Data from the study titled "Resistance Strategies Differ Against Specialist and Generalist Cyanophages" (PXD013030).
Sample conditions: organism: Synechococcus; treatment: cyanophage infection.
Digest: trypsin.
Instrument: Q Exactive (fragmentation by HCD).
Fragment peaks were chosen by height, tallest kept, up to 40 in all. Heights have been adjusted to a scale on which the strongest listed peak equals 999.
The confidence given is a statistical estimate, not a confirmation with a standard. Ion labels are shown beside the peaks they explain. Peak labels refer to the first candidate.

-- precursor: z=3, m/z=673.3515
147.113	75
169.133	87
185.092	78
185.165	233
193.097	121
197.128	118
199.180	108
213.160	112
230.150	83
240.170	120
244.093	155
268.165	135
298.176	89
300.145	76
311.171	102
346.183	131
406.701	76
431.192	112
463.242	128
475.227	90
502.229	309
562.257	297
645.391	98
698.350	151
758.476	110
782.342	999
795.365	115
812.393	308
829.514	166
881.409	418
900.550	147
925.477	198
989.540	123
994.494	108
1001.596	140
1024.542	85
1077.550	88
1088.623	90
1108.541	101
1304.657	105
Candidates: no confident match
Observed mass: 2017.033 Da